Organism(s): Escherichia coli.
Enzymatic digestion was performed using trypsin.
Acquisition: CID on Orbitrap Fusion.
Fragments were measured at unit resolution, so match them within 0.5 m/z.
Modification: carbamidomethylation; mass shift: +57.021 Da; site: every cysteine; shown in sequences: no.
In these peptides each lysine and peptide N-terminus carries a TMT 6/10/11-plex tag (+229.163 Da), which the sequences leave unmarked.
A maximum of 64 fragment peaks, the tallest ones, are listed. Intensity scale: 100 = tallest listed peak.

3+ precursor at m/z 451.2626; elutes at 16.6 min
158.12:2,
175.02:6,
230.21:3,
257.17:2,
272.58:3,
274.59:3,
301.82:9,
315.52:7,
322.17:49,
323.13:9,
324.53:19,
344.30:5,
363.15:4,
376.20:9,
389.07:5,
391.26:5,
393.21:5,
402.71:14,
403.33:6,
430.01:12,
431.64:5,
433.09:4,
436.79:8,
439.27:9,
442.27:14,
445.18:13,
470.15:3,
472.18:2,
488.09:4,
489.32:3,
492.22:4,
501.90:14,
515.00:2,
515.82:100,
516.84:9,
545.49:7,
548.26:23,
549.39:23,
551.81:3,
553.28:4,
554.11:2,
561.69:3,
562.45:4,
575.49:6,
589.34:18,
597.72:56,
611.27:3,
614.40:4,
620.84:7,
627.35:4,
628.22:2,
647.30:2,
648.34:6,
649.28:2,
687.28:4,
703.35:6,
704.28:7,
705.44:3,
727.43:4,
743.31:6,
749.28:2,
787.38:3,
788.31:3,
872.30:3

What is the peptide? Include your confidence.
YVGVRPEFR - almost certain, 99%

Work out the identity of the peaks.
y1 +R	175.02
y2 +F	322.17
y4 +PE	548.26
y4++	274.59
y5 +R	704.28
b2 +YV	492.22
b4 +GV	648.34
b4++	324.53
b7++ +RPE	515.82
b8++ +F	589.34
b6-H2O++	442.27
b5++ or y6++	402.71
b4 isotope	649.28
y5 isotope	705.44

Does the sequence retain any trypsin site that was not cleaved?
Count: 0.

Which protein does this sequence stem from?
6-phosphogluconolactonase (pgl, Q8X926), residues 51 to 59.

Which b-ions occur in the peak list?
b2, b4, b7 and b8.